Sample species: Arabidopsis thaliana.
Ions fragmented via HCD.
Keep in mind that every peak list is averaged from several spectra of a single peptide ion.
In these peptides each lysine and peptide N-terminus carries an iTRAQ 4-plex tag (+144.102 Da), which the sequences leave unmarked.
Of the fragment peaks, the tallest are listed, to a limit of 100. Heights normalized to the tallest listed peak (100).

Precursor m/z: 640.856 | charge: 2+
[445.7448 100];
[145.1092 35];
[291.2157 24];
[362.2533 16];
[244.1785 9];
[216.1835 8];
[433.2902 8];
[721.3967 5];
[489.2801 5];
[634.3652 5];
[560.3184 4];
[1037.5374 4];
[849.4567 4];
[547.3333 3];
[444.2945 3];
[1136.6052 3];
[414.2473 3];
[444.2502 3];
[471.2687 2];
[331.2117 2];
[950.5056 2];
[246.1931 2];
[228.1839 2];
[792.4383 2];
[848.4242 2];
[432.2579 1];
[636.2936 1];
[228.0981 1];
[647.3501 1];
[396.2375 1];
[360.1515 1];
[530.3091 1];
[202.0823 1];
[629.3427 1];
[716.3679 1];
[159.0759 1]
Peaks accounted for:
* 291.2157 = y1 +K
* 362.2533 = y2 +A
* 433.2902 = y3 +A
* 547.3333 = y4 +N
* 634.3652 = y5 +S
* 721.3967 = y6 +S
* 792.4383 = y7 +A
* 849.4567 = y8 +G
* 950.5056 = y9 +T
* 1037.5374 = y10 +S
* 244.1785 = b1 +V
* 331.2117 = b2 +S
* 432.2579 = b3 +T
* 489.2801 = b4 +G
* 560.3184 = b5 +A
* 647.3501 = b6 +S
* 848.4242 = b8 +SN
* 530.3091 = y4-17
* 414.2473 = b3-18
* 471.2687 = b4-18
* 629.3427 = b6-18
* 716.3679 = b7-18
* 216.1835 = a1
* 159.0759 = int. TG
* 202.0823 = int. SN
* 360.1515 = int. ASSN
* 145.1092 = tag ion
Sequence: VSTGASSNAAK - 99%
Mods: only the fixed ones | Chemical formula: C47[13C]6H93N15[15N]2O19 | Explained intensity: 56% | Residues the ladder does not order: none